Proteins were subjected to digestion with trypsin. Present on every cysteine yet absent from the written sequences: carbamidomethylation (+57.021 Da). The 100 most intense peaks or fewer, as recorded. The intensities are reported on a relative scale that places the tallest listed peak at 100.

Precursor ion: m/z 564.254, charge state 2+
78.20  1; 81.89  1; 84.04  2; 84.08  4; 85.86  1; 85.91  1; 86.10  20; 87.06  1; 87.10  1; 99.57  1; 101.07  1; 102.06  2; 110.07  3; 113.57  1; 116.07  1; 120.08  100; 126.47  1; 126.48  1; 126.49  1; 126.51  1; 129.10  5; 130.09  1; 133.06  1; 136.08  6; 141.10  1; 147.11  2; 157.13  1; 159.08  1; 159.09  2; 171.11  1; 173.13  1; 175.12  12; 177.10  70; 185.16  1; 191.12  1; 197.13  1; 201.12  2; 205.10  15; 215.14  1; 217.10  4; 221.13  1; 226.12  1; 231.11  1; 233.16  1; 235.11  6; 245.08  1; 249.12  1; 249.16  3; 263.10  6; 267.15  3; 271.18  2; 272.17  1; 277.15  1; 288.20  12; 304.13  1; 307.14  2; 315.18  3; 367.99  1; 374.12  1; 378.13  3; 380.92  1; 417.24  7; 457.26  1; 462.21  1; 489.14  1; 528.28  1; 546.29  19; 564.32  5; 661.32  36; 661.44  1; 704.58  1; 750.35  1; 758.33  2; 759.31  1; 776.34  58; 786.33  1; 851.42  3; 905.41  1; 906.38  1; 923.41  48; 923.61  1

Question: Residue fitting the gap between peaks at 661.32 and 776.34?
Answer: They sit 115.02 apart, and that matches aspartate (D) (residue mass 115.03).

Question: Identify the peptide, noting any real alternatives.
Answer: GFFDDEELR 99%

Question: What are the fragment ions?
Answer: 84.04 imm. E-18 | 86.10 imm. L/I | 87.10 imm. L/I isotope | 102.06 imm. E | 120.08 imm. F | 175.12 y1 | 177.10 a2 | 205.10 b2 | 235.11 internal FD-28 | 245.08 internal DE | 263.10 internal FD | 271.18 y2-17 | 288.20 y2 | 374.12 internal DEE | 378.13 internal FDD | 417.24 y3 | 462.21 y7^2 | 489.14 internal DDEE | 528.28 y4-18 | 546.29 y4 | 661.32 y5 | 758.33 y6-18 | 759.31 y6-17 | 776.34 y6 | 905.41 y7-18 | 906.38 y7-17 | 923.41 y7

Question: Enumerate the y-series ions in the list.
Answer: y1, y2, y3, y4, y5, y6 and y7.

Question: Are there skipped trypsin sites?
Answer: No missed sites.